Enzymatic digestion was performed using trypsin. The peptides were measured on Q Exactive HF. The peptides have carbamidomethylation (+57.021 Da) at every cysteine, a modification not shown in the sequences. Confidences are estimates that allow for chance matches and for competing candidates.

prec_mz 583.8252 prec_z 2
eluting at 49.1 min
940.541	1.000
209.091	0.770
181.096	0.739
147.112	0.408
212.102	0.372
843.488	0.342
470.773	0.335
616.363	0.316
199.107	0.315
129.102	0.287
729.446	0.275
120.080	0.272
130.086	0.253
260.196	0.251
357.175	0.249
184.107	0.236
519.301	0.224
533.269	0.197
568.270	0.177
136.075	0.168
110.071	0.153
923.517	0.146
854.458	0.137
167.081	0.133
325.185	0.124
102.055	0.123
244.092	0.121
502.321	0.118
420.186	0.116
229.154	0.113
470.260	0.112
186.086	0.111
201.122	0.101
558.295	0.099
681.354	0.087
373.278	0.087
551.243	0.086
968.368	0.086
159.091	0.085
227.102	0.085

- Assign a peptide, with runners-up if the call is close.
  EPPNLNEILK
Reliability: 0.99

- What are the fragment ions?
  a1	102.055
y1-18	129.102
y1-17	130.086
y1	147.112
int. PN-28	184.107
a2	199.107
b2-18	209.091
int. PN	212.102
b2	227.102
int. NE	244.092
y2	260.196
int. PNL	325.185
int. LNE	357.175
y3	373.278
b4-18	420.186
int. LNEI	470.260
y8^2	470.773
y4	502.321
y9^2	519.301
b5-18	533.269
int. PNLNE	568.270
y5	616.363
int. PNLNEI	681.354
y6	729.446
y7	843.488
y8-17	923.517
y8	940.541

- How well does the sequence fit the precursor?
  The m/z calculates to 583.8244, so the error is +1.3 ppm.

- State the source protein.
  Nucleolar protein 4-like isoform X1 (LOC116288926, A0A6P8HGE1, Actinia tenebrosa), residues 471 to 480.